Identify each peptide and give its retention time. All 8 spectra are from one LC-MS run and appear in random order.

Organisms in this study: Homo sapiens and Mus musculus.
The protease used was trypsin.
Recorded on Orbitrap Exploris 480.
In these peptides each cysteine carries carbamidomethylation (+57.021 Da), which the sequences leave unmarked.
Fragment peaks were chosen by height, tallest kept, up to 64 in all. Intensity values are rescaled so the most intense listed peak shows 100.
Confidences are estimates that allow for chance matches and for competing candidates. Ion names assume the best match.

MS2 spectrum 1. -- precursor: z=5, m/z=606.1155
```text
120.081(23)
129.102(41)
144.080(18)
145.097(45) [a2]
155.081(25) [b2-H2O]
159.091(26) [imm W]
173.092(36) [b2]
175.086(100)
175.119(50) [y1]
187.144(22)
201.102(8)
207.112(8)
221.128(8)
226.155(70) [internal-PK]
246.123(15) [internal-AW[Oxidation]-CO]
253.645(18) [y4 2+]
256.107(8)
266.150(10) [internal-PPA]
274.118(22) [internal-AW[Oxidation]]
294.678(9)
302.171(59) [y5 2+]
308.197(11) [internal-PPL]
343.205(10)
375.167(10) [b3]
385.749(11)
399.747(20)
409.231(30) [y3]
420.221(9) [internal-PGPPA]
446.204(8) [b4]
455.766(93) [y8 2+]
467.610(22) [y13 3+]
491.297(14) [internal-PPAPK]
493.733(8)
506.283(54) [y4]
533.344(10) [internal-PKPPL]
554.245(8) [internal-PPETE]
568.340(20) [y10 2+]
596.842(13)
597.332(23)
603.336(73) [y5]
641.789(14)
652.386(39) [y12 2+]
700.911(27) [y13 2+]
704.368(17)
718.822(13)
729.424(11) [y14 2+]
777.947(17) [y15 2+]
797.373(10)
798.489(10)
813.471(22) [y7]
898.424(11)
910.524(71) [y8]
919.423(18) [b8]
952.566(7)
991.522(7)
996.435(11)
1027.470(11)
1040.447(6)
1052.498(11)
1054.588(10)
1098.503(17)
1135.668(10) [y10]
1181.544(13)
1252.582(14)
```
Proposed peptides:
* TAW[Oxidation]AETSRPPETEPGPPAPKPPLPPPHR, strong
Recorded at 66.6 min

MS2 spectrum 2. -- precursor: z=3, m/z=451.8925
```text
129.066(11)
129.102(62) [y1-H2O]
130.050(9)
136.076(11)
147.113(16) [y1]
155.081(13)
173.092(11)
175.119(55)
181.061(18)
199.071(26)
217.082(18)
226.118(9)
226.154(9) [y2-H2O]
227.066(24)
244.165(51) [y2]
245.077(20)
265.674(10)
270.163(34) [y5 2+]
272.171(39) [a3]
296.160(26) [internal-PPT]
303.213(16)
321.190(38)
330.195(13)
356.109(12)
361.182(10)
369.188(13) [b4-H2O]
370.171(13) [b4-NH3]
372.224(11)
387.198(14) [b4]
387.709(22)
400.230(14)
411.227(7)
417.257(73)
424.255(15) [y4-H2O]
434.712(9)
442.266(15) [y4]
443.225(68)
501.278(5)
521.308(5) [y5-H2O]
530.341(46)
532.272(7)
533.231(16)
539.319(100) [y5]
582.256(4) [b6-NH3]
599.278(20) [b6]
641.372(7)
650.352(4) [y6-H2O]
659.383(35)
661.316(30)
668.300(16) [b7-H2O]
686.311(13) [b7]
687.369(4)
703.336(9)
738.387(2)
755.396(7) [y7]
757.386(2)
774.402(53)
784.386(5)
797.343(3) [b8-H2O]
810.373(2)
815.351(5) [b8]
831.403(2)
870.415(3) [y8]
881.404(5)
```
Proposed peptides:
* KGNSPN[Deamidated]SEPPTPK, very strong
Recorded at 23.6 min

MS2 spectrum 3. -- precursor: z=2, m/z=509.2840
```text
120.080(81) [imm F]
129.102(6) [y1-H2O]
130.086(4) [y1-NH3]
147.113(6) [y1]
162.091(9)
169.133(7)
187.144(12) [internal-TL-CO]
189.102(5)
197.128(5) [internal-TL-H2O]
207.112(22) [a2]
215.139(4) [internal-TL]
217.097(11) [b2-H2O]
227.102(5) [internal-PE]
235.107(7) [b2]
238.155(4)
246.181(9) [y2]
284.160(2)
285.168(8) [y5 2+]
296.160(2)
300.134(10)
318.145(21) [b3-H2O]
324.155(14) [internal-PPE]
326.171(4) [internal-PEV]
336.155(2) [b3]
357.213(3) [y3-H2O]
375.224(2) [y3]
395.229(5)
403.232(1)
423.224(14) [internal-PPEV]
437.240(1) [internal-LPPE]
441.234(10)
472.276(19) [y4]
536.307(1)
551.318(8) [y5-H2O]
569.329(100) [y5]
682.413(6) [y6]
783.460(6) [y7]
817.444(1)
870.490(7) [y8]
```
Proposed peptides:
* FSTLPPEVK, very strong
Recorded at 62.5 min

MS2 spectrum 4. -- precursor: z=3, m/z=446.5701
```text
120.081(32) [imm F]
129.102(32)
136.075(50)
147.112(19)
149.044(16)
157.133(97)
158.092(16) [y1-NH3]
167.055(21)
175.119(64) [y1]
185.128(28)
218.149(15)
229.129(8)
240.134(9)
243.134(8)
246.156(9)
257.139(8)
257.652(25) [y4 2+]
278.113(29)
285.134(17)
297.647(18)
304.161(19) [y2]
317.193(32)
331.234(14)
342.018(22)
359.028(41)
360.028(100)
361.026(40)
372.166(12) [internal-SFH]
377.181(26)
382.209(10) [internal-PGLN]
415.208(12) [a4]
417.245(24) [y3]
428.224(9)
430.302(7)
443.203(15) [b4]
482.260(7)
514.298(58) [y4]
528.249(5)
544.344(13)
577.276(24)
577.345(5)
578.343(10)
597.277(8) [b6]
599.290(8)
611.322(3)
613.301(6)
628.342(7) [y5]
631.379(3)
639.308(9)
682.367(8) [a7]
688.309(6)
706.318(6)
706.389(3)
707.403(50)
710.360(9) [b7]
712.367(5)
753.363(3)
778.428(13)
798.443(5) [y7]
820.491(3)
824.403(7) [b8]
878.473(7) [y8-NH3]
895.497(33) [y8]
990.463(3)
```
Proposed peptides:
* ASFHPGLNPLER, very strong
Recorded at 68.2 min

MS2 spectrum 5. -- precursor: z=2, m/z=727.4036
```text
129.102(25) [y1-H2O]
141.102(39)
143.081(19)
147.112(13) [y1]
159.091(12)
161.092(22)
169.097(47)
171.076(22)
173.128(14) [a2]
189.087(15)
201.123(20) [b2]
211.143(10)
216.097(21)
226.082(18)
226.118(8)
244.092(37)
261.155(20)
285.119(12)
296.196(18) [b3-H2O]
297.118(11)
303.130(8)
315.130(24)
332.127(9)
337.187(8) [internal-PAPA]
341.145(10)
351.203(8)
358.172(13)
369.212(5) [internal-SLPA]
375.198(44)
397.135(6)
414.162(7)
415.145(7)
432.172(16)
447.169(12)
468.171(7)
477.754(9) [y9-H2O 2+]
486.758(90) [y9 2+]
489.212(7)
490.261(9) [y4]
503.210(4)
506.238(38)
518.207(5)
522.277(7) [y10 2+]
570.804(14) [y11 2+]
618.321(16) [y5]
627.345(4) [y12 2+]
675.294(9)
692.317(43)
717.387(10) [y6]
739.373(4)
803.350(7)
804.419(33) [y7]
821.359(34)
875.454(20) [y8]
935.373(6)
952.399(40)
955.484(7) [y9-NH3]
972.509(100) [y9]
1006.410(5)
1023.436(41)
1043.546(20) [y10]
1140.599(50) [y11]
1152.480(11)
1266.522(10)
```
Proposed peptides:
* LSLPAPASVQQQSK, very strong
Recorded at 66.3 min

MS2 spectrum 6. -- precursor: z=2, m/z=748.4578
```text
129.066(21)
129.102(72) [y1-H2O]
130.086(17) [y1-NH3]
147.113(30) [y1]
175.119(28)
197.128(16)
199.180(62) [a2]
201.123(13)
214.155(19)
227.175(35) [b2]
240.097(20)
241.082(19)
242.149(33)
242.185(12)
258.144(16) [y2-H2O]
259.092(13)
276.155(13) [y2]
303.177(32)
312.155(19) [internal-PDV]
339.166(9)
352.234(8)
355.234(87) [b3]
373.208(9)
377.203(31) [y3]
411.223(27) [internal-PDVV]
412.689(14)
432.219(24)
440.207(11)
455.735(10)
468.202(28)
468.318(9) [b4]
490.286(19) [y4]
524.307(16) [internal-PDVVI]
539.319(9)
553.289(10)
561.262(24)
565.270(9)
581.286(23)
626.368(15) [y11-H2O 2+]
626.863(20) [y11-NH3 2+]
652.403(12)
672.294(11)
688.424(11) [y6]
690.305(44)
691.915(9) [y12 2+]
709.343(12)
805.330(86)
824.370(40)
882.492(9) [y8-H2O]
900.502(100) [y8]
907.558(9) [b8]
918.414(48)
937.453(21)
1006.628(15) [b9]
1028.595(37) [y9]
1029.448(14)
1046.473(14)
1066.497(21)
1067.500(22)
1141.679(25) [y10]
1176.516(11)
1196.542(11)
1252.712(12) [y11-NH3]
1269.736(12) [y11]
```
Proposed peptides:
* IIQLKPDVVITEK, very strong
Recorded at 78.2 min

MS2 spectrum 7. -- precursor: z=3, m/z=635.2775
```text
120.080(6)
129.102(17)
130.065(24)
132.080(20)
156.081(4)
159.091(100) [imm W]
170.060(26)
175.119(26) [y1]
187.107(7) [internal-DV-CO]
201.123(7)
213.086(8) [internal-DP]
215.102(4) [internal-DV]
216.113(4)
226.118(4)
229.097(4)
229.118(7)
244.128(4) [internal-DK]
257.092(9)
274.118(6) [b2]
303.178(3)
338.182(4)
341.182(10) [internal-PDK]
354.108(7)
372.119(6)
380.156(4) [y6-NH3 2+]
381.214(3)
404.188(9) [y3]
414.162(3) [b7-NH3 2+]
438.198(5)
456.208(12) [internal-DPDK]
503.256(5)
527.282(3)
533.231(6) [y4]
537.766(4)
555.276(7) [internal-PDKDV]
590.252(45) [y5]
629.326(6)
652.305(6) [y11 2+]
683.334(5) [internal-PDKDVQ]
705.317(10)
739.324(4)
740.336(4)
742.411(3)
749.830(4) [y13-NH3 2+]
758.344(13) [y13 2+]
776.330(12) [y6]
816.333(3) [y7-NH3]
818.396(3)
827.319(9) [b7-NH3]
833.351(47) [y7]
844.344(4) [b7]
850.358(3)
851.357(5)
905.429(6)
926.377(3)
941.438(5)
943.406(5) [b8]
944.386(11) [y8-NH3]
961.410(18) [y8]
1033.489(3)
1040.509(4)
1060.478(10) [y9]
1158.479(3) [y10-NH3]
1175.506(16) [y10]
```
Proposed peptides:
* WSDPDKDVQGWGENDR, very strong
Recorded at 61.3 min

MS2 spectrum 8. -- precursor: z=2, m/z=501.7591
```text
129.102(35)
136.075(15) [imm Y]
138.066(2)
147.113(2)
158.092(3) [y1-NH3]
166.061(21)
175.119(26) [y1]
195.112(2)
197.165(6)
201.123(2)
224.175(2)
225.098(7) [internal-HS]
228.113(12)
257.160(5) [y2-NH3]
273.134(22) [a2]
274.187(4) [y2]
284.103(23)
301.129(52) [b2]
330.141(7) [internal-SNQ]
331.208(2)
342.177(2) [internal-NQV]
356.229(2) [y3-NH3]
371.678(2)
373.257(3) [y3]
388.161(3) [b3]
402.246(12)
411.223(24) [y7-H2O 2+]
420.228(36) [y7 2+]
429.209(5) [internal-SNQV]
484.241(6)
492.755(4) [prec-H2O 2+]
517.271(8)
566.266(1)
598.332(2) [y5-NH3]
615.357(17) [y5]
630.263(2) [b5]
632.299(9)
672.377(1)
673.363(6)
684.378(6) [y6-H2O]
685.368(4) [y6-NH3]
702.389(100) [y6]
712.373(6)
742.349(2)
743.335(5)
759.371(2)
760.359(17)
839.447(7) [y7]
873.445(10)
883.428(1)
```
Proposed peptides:
* YHSNQVVR, very strong
Recorded at 21.4 min